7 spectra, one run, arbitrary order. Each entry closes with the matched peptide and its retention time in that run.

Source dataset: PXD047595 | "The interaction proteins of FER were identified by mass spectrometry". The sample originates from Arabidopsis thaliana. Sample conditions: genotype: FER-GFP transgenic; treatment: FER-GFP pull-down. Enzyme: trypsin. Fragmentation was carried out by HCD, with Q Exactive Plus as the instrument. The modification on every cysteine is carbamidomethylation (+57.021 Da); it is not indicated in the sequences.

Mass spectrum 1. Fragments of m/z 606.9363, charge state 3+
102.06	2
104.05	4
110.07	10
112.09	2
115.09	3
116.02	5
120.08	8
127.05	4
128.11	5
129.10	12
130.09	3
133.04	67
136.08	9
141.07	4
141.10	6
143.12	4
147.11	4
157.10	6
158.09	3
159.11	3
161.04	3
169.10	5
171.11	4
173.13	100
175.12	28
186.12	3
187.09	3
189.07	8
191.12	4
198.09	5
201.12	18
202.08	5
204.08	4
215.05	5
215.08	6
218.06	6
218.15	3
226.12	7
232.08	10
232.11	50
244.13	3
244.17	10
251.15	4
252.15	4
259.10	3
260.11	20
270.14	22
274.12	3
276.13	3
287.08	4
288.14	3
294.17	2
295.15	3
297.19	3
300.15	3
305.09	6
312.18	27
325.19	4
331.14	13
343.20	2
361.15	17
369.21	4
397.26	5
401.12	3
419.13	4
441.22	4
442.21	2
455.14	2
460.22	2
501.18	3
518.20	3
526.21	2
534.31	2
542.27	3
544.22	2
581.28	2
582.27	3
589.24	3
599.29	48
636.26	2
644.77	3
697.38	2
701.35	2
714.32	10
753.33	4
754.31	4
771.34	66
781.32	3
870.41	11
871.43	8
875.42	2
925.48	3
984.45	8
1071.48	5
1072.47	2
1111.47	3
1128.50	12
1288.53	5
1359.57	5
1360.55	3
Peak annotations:
- 175.12: y1
- 312.18: y2
- 441.22: y3
- 542.27: y4
- 599.29: y5
- 300.15: y5 2+
- 714.32: y6
- 771.34: y7
- 870.41: y8
- 984.45: y9
- 1071.48: y10
- 1128.50: y11
- 1288.53: y12
- 644.77: y12 2+
- 1359.57: y13
- 201.12: b2
- 361.15: b3
- 460.22: b4
- 158.09: y1-NH3
- 294.17: y2-H2O
- 295.15: y2-NH3
- 581.28: y5-H2O
- 582.27: y5-NH3
- 753.33: y7-H2O
- 754.31: y7-NH3
- 1111.47: y11-NH3
- 636.26: y12-NH3 2+
- 442.21: b4-H2O
- 1360.55: b14-H2O
- 173.13: a2
- 129.10: internal VG-CO
- 143.12: internal VA-CO
- 157.10: internal VG
- 171.11: internal VA
- 202.08: internal SN
- 204.08: internal AC-CO
- 218.06: internal CG
- 232.08: internal AC
- 232.11: internal CV-CO
- 259.10: internal GSN
- 260.11: internal CV
- 274.12: internal LC
- 287.08: internal CGS-H2O
- 305.09: internal CGS
- 331.14: internal CVA
- 419.13: internal CGSN
- 102.06: E immonium
- 110.07: H immonium
- 112.09: R-NH3 immonium
- 133.04: C(cam) immonium
Plausible peptides:
* SLCVACGSNVGDGTEHR [0.99]
Retention time: 45.2 min

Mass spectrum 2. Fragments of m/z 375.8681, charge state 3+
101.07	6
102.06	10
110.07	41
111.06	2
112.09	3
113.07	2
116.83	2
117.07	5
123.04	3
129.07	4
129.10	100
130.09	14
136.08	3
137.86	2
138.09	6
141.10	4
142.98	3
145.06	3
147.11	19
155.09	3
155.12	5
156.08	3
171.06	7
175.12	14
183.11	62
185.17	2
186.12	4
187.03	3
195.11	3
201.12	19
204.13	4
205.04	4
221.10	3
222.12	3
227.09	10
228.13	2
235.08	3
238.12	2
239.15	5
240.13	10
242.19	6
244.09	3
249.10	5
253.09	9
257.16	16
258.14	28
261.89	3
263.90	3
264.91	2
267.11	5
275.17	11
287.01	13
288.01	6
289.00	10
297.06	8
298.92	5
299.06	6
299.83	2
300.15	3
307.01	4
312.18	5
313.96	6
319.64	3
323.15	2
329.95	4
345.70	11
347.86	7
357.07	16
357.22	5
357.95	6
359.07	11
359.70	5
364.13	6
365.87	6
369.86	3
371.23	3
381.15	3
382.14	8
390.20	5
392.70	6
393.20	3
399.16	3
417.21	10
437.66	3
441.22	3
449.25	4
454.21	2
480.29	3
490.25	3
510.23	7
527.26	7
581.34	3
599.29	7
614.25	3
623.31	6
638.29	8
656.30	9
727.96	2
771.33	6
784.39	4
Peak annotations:
- 147.11: y1
- 275.17: y2
- 138.09: y2 2+
- 390.20: y3
- 527.26: y4
- 656.30: y5
- 784.39: y6
- 392.70: y6 2+
- 449.25: y7 2+
- 299.83: y7 3+
- 490.25: b8 2+
- 129.10: y1-H2O
- 130.09: y1-NH3
- 257.16: y2-H2O
- 258.14: y2-NH3
- 510.23: y4-NH3
- 638.29: y5-H2O
- 319.64: y5-H2O 2+
- 581.34: b5-H2O
- 359.70: b6-H2O 2+
- 417.21: b7-H2O 2+
- 102.06: a1
- 201.12: a2
- 369.86: precursor-H2O 3+
- 364.13: internal EHD-H2O
- 371.23: internal LKE
- 381.15: internal HDQ
- 382.14: internal EHD
- 101.07: Q immonium
- 110.07: H immonium
Plausible peptides:
* EVLKEHDQK [0.99]
Retention time: 16.6 min

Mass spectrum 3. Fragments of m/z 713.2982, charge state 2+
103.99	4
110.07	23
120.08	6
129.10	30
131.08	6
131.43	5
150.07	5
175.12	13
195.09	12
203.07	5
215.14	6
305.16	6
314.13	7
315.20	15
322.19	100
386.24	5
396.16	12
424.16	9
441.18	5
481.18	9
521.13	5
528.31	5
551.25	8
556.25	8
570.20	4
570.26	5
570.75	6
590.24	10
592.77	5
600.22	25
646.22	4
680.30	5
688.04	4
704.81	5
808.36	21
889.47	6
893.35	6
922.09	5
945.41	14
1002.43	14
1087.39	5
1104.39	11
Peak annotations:
- 175.12: y1
- 322.19: y2
- 551.25: y5
- 680.30: y6
- 808.36: y8
- 945.41: y9
- 1002.43: y10
- 570.26: y11 2+
- 424.16: b5
- 481.18: b6
- 1104.39: b13
- 305.16: y2-NH3
- 396.16: y8-NH3 2+
- 600.22: b7-H2O
- 195.09: internal HG
- 110.07: H immonium
- 120.08: F immonium
Plausible peptides:
* GGGDHGHGAEGGDFR [0.99]
Retention time: 24.4 min

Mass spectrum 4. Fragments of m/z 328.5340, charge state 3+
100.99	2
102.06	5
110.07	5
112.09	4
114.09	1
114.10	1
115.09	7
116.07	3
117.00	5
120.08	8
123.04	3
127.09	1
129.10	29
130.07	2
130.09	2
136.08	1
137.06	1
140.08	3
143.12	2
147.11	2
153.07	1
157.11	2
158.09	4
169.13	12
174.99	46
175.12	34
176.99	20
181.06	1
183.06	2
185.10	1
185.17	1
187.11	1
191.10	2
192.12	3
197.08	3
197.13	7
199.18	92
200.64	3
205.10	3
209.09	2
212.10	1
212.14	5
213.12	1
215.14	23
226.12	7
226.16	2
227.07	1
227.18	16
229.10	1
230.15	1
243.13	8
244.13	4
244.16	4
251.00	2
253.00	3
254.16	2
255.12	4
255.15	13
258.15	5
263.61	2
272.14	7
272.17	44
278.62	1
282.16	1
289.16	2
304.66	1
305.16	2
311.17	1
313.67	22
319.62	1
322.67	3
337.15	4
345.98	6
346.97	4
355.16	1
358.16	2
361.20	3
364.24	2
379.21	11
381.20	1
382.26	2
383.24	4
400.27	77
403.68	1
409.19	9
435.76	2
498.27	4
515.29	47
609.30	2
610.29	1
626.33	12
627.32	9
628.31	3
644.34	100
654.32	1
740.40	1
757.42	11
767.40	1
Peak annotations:
- 175.12: y1
- 272.17: y2
- 400.27: y3
- 200.64: y3 2+
- 515.29: y4
- 258.15: y4 2+
- 644.34: y5
- 322.67: y5 2+
- 757.42: y6
- 379.21: y6 2+
- 435.76: y7 2+
- 227.18: b2
- 157.11: y1-H2O
- 158.09: y1-NH3
- 254.16: y2-H2O
- 255.15: y2-NH3
- 382.26: y3-H2O
- 383.24: y3-NH3
- 192.12: y3-NH3 2+
- 498.27: y4-NH3
- 626.33: y5-H2O
- 313.67: y5-H2O 2+
- 199.18: a2
- 215.14: internal IE-CO
- 226.16: internal KP
- 243.13: internal IE
- 244.13: internal DK
- 358.16: internal IED
- 102.06: E immonium
- 112.09: R-NH3 immonium
Plausible peptides:
* LLIEDKPR [0.99]
Retention time: 41.7 min

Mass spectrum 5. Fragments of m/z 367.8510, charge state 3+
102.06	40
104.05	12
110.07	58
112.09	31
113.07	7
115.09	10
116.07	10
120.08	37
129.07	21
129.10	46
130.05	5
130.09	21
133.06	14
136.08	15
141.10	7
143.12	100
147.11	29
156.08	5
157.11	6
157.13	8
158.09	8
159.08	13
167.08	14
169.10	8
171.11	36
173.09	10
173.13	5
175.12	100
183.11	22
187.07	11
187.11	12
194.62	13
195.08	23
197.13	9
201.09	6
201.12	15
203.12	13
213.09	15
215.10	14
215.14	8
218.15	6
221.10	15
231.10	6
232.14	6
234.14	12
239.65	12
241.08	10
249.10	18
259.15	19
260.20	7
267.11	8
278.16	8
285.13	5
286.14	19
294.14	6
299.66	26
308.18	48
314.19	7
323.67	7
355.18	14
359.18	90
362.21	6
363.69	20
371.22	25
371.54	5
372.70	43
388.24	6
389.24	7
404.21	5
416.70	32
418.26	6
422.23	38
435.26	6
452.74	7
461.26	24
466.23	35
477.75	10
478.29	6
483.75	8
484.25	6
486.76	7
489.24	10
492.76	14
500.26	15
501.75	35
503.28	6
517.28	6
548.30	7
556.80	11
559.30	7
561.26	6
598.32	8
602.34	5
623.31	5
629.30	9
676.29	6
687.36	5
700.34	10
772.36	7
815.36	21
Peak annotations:
- 175.12: y1
- 478.29: y3
- 239.65: y3 2+
- 308.18: y4 2+
- 372.70: y5 2+
- 422.23: y6 2+
- 486.76: y7 2+
- 157.11: y1-H2O
- 158.09: y1-NH3
- 314.19: y2-NH3
- 461.26: y3-NH3
- 598.32: y4-NH3
- 299.66: y4-NH3 2+
- 363.69: y5-H2O 2+
- 477.75: y7-H2O 2+
- 241.08: b2-H2O
- 102.06: a1
- 231.10: a2
- 110.07: H immonium
- 112.09: R-NH3 immonium
- 120.08: F immonium
Plausible peptides:
* EEVEHFRR [0.99]
Retention time: 27.3 min

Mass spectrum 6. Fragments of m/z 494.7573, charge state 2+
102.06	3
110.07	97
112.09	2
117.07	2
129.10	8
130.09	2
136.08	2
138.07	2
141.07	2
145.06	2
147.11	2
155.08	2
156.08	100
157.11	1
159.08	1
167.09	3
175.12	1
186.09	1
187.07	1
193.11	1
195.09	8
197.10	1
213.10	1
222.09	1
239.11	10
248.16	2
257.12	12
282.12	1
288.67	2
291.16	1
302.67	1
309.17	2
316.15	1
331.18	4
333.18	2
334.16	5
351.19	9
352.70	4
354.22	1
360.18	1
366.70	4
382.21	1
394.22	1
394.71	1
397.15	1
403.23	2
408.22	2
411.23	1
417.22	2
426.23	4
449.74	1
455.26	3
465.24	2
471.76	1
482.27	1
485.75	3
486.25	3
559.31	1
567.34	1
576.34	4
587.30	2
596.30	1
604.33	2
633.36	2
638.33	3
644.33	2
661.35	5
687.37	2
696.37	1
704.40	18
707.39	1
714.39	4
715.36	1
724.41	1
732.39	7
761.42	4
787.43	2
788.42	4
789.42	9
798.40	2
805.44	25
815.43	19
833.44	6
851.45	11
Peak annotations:
- 156.08: y1
- 257.12: y2
- 638.33: y7
- 851.45: y9
- 426.23: y9 2+
- 195.09: b2
- 351.19: b3
- 604.33: b6
- 302.67: b6 2+
- 661.35: b7
- 331.18: b7 2+
- 732.39: b8
- 366.70: b8 2+
- 833.44: b9
- 417.22: b9 2+
- 138.07: y1-H2O
- 239.11: y2-H2O
- 333.18: b3-H2O
- 334.16: b3-NH3
- 587.30: b6-NH3
- 644.33: b7-NH3
- 715.36: b8-NH3
- 815.43: b9-H2O
- 408.22: b9-H2O 2+
- 167.09: a2
- 576.34: a6
- 633.36: a7
- 704.40: a8
- 805.44: a9
- 485.75: precursor-H2O 2+
- 486.25: precursor-NH3 2+
- 155.08: internal PG
- 382.21: internal PGVGA
- 110.07: H immonium
- 112.09: R-NH3 immonium
Plausible peptides:
* HGRPGVGATH [0.99]
Retention time: 16.2 min

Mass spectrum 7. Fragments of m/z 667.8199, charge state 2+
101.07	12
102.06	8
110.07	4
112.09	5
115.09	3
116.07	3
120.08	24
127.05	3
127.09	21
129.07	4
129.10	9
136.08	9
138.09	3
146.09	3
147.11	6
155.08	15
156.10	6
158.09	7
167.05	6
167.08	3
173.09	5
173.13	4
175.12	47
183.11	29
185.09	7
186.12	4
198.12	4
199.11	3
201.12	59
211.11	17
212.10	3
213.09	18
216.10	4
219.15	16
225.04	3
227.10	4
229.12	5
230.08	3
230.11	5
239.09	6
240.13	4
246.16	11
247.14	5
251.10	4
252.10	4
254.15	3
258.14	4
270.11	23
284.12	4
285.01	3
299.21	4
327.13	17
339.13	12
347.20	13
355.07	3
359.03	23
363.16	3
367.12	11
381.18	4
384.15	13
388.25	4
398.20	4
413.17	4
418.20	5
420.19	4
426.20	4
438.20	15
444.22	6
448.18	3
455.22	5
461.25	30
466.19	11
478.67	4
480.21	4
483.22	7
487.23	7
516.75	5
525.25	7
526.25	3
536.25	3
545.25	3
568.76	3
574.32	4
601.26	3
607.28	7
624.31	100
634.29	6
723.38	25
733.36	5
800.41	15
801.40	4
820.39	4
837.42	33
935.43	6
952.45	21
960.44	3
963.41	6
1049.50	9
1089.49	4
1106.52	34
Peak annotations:
- 175.12: y1
- 246.16: y2
- 347.20: y3
- 461.25: y4
- 624.31: y5
- 723.38: y6
- 837.42: y7
- 952.45: y8
- 1049.50: y9
- 525.25: y9 2+
- 1106.52: y10
- 229.12: b2
- 1089.49: b10
- 158.09: y1-NH3
- 444.22: y4-NH3
- 607.28: y5-NH3
- 820.39: y7-NH3
- 935.43: y8-NH3
- 545.25: y10-NH3 2+
- 211.11: b2-H2O
- 480.21: b5-H2O
- 102.06: a1
- 201.12: a2
- 258.14: a3
- 127.09: internal GP-CO
- 155.08: internal GP
- 173.09: internal TA
- 185.09: internal PD-CO
- 213.09: internal PD
- 216.10: internal NT
- 230.08: internal DN
- 254.15: internal VGP
- 270.11: internal GPD
- 327.13: internal PDN
- 384.15: internal GPDN
- 426.20: internal PDNV
- 112.09: R-NH3 immonium
- 136.08: Y immonium
Plausible peptides:
* EVGPDNVYNTAR [0.99]
Retention time: 52.6 min